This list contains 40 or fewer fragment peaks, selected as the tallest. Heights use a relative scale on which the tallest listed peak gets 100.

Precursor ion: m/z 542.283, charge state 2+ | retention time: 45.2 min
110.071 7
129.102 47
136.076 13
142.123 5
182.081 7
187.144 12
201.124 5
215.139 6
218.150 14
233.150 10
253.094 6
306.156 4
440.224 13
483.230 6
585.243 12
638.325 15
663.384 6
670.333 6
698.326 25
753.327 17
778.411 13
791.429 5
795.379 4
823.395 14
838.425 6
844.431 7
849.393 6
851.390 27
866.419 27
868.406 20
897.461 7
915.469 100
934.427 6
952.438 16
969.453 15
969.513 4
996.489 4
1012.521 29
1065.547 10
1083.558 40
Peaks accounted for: y8 at 915.469 | precursor at 1083.558 | y9 at 1012.521 | b8 at 866.419 | b7 at 753.327 | y2 at 218.150 | y7 at 778.411 | H immonium at 110.071 | y8-H2O at 897.461 | b8-NH3 at 849.393 | a8 at 838.425 | y6 at 663.384 | y2-NH3 at 201.124 | b3 at 306.156
Best hit: APHDFANIKA (confidence 0.99)
Modifications: none; Formula: C49H74N14O14; Intensity explained: 47%; Cleavages seen: 6 of 9; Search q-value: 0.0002; Protein match: Coatomer subunit beta (COPB1, P53618); Position in protein: 778-787; Protein's organism: Homo sapiens

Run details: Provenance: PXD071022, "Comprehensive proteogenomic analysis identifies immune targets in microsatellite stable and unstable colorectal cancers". The sample was obtained from Homo sapiens. Data were acquired on peptides that had not been treated with a protease. MS instrument: Orbitrap Ascend.